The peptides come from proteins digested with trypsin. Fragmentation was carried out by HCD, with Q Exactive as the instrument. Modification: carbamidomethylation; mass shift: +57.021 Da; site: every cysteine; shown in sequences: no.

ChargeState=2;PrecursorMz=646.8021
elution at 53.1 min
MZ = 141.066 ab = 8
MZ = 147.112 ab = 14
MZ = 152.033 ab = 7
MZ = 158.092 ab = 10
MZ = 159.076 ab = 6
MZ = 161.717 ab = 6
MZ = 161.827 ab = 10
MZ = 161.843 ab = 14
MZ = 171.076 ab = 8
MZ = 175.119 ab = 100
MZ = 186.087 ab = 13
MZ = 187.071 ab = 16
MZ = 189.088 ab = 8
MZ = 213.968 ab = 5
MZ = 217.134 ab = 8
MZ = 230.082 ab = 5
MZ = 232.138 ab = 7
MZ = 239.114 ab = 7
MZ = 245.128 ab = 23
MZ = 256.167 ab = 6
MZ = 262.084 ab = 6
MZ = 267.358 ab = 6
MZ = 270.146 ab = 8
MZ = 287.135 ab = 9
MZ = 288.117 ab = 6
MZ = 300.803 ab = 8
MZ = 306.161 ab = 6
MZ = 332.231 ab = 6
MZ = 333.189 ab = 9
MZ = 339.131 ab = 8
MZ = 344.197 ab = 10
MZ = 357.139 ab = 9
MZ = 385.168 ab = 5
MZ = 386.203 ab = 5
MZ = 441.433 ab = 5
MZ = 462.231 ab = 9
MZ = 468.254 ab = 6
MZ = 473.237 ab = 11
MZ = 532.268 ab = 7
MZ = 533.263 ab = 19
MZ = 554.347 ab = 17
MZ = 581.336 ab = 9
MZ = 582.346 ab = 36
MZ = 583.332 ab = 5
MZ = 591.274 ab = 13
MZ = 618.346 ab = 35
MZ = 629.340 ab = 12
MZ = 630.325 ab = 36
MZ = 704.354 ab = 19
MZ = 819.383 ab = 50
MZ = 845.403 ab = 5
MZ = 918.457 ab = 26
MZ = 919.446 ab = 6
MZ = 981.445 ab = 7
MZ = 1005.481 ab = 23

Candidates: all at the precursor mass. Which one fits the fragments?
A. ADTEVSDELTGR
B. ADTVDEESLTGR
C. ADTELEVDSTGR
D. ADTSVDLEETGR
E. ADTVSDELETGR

D - ADTSVDLEETGR.

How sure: 99%
Peak assignments:
* 175.119 = y1
* 819.383 = y7
* 918.457 = y8
* 1005.481 = y9
* 704.354 = y6
* 187.071 = b2
* 591.274 = y5
* 158.092 = y1-NH3
* 357.139 = b4-H2O
* 462.231 = y4
* 333.189 = y3
* 189.088 = internal TS
* 171.076 = internal TS-H2O
* 232.138 = y2
* 288.117 = b3
* 159.076 = a2